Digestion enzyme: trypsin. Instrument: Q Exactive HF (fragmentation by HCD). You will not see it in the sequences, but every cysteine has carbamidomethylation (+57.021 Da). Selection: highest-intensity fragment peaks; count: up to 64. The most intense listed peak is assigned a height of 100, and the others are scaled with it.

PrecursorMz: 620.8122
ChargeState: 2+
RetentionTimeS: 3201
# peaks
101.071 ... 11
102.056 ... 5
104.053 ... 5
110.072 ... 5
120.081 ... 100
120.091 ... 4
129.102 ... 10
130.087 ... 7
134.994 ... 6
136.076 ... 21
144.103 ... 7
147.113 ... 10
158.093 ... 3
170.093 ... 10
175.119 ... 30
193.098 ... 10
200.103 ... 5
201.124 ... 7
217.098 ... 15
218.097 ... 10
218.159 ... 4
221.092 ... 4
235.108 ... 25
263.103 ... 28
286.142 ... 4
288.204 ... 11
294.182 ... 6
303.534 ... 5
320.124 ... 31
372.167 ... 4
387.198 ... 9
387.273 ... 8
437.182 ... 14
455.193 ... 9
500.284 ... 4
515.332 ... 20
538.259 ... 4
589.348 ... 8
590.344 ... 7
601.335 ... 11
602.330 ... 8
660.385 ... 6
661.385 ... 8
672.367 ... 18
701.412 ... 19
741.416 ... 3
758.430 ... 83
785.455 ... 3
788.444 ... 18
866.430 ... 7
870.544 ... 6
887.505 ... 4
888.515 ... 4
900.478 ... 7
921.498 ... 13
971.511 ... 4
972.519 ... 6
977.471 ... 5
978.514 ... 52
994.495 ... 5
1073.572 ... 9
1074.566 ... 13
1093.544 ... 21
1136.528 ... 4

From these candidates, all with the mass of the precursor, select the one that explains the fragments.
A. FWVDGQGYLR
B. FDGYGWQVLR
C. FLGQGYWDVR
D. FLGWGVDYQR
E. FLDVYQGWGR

B: FDGYGWQVLR. How many b and y ions does each candidate match? 3 for A, 11 for B, 2 for C, 2 for D and 2 for E.

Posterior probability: 0.99
Explained peaks:
- 175.12: y1+
- 288.20: y2+
- 387.27: y3+
- 515.33: y4+
- 701.41: y5+
- 758.43: y6+
- 921.50: y7+
- 978.51: y8+
- 1093.54: y9+
- 263.10: b2+
- 320.12: b3+
- 158.09: y1-NH3+
- 235.11: a2+
- 193.10: internal GY-CO
- 221.09: internal GY
- 372.17: internal GWQ
- 101.07: immonium Q
- 120.08: immonium F
- 136.08: immonium Y